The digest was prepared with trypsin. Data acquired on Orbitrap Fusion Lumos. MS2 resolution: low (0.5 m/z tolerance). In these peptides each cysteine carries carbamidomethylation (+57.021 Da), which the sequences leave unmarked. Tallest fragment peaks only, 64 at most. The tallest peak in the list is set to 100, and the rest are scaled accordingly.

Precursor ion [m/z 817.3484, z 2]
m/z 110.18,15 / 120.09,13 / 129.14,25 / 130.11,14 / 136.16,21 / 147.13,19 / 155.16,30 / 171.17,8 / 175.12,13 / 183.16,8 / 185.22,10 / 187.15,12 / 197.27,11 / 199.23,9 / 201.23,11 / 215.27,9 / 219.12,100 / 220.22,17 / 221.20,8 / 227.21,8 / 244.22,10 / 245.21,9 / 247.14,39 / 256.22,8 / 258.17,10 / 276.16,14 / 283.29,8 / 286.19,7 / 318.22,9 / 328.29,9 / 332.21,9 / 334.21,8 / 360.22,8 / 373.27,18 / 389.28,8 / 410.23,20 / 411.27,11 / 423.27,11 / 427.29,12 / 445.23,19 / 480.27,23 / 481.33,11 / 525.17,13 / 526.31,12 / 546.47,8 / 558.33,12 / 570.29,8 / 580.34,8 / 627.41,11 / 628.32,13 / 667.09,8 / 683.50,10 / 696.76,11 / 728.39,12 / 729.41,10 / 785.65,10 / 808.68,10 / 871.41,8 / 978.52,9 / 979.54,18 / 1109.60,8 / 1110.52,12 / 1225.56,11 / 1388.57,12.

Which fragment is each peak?
y1 at 147.13; y2 at 276.16; y3 at 423.27; y4 at 480.27; y5 at 627.41; y6 at 728.39; y8 at 978.52; y9 at 1109.60; b2 at 247.14; b3 at 410.23; b4 at 525.17; y1-H2O at 129.14; y2-H2O at 258.17; a2 at 219.12; a5 at 628.32; immonium Y at 136.16

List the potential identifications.
* M(+15.99)VYDMYSTFGFEK [99%]